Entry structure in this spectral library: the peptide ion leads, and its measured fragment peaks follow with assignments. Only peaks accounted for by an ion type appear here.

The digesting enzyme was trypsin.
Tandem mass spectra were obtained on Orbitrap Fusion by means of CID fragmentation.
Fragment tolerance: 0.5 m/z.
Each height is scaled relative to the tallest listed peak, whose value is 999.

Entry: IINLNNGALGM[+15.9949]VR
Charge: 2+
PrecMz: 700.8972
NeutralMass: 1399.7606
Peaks
274.17;166 [y2]
341.26;162 [b3]
478.17;781 [y4]
591.35;481 [y5]
662.37;276 [y6]
682.53;999 [b6]
692.12;700 [precursor-H2O^2]
719.42;363 [y7]
722.45;175 [b7-NH3]
739.44;353 [b7]
833.61;368 [y8]
906.54;201 [b9-NH3]
947.43;710 [y9]
948.61;284 [y9 iso1]
1060.54;209 [y10]
Confidence: near certain, 99%

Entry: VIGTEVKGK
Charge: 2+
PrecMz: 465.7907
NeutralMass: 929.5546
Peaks
185.16;270 [a2]
213.25;131 [b2]
270.15;22 [b3]
359.54;96 [y7^2]
371.28;32 [b4]
416.42;211 [y8^2]
456.92;444 [precursor-H2O^2]
560.43;53 [y5]
661.51;43 [y6]
700.45;75 [y7-H2O]
701.33;33 [y7-H2O iso1]
718.53;999 [y7]
719.49;251 [y7 iso1]
Confidence: near certain, 99%

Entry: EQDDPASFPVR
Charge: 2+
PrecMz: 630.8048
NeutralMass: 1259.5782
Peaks
240.10;122 [b2-H2O]
258.22;40 [b2]
355.13;111 [b3-H2O]
371.25;999 [y3]
372.24;148 [y3 iso1]
387.35;115 [y7^2]
488.27;53 [b4]
518.29;950 [y4]
519.30;243 [y4 iso1]
567.25;357 [b5-H2O]
568.29;120 [b5-H2O iso1]
605.39;527 [y5]
606.48;87 [y5 iso1]
638.23;202 [b6-H2O]
676.42;86 [y6]
725.31;395 [b7-H2O]
743.36;62 [b7]
773.47;686 [y7]
774.43;308 [y7 iso1]
872.37;44 [b8-H2O]
888.51;87 [y8]
890.37;139 [b8]
1003.51;172 [y9]
1004.66;56 [y9 iso1]
Confidence: near certain, 99%